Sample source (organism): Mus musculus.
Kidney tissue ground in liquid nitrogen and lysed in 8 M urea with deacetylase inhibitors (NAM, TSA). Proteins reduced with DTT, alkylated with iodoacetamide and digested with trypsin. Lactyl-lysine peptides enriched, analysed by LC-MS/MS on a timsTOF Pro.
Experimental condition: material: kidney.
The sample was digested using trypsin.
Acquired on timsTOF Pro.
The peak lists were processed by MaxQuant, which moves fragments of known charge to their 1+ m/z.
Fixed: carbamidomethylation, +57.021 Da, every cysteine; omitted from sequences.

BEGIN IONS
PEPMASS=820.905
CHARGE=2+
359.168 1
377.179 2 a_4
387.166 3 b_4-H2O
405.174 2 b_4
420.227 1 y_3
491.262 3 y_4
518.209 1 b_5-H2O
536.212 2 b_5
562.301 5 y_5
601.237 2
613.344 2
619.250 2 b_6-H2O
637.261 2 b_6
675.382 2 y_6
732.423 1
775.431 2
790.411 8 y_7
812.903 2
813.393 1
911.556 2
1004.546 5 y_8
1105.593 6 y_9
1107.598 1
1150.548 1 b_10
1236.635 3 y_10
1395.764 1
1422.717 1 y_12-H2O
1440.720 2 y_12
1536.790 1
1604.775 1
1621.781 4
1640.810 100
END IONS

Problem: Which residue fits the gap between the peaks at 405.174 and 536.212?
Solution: The difference is 131.038, which corresponds to methionine (M), residue mass 131.040.

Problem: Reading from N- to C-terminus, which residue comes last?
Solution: Lysine (K)

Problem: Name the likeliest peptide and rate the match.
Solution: EAGFMTK(+86.04)DLAACIK 90%

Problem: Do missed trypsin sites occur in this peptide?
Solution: The peptide contains none.

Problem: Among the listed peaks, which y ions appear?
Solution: y3, y4, y5, y6, y7, y8, y9, y10 and y12.

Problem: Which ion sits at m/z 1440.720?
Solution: The peak at m/z 1440.720 belongs to y_12, i.e. the last 12 residues (GFMTKDLAACIK), charge 1+.